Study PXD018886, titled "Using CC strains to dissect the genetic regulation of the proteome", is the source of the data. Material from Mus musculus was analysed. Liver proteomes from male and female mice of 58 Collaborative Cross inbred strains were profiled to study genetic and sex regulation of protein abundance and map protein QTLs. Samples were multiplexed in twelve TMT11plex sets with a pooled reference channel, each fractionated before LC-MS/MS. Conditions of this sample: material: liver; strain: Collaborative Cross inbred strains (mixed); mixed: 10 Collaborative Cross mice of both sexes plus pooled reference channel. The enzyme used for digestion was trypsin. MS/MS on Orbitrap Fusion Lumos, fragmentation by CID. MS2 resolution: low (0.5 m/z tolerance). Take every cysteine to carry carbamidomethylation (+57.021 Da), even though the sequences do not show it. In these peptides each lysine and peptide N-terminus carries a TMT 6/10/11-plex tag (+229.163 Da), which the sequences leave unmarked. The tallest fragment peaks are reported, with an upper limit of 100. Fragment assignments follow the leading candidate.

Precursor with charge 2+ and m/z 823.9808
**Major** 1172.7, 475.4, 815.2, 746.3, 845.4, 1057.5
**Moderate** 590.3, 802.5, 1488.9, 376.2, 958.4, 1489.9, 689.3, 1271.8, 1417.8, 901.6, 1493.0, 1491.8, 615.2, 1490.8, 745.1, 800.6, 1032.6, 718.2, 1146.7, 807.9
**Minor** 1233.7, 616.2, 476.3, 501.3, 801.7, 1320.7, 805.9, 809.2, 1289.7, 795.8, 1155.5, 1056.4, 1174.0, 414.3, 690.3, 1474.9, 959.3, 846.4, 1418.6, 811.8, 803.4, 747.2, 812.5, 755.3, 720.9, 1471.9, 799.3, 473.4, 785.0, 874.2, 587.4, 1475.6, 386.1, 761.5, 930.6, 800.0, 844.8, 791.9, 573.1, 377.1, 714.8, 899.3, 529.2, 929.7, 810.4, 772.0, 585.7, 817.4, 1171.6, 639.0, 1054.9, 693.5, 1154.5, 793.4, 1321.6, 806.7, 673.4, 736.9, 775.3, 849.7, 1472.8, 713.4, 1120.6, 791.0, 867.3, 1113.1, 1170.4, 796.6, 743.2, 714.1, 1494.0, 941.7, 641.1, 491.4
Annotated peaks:
  1172.7 b9+
  475.4 y2+
  815.2 p-H2O++
  746.3 b5+
  845.4 b6+
  1057.5 b8+
  590.3 y3+
  802.5 y5+
  376.2 y1+
  958.4 b7+
  689.3 y4+
  1271.8 b10+
  901.6 y6+
  615.2 b4+
  1032.6 y7+
  1146.7 y8+
  1233.7 y9+
  616.2 b4+ isotope
  476.3 y2+ isotope
  501.3 b3+
  1320.7 y10+
  1155.5 b9-NH3+
  414.3 b2+
  690.3 y4+ isotope
  959.3 b7+ isotope
  846.4 b6+ isotope
  803.4 y5+ isotope
  747.2 b5+ isotope
  377.1 y1+ isotope
  1321.6 y10+ isotope
Possible peptides:
1. PSSNMVIVDVK 99%
PTMs: only the fixed ones | Chemical formula: C67[13C]8H129N15[15N]2O21S | Bonds covered: 10 of 10 | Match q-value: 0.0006 | Taxon: Mus musculus | Neutral mass: 1645.947 Da